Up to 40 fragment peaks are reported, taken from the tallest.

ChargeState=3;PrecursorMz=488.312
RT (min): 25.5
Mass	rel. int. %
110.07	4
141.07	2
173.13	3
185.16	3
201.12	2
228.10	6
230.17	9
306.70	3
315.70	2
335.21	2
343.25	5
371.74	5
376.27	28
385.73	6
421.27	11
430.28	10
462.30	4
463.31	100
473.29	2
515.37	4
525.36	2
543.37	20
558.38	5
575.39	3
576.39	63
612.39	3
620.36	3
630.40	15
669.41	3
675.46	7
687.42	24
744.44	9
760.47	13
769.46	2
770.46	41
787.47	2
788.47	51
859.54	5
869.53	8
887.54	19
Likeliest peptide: [+229.1629]-LSISGTVLSK[+229.1629] - firm, 99%
Mods: a TMT 6/10/11-plex tag on the N-terminus and a TMT 6/10/11-plex tag on K10; Elemental formula: C60[13C]8H121N13[15N]2O19; Matched intensity: 86%; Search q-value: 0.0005; Measured neutral mass: 1461.914 Da; Residues whose order the peaks leave open: none
Fragment annotation:
  173.13 SI-CO internal
  201.12 SI internal
  230.17 tag ion
  343.25 b(1)
  376.27 y(1)
  430.28 b(2)
  463.31 y(2)
  515.37 a(3)
  525.36 b(3)-H2O
  543.37 b(3)
  558.38 y(3)-H2O
  576.39 y(3)
  612.39 b(4)-H2O
  630.40 b(4)
  669.41 b(5)-H2O
  675.46 y(4)
  687.42 b(5)
  760.47 a(6)
  770.46 b(6)-H2O
  788.47 b(6)
  859.54 a(7)
  869.53 b(7)-H2O
  887.54 b(7)

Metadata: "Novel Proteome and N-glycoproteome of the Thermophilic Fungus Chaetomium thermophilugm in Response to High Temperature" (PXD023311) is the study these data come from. The sample comes from Thermochaetoides thermophila. Experimental condition: strain: CGMCC 3.17990; material: mycelium; medium: CCM medium; time: 3 days growth; temperature: 30, 50 and 55 °C mixed in one TMT set; fraction: 11. The proteins had been digested by trypsin. Instrument: Q Exactive Plus; fragmentation: HCD.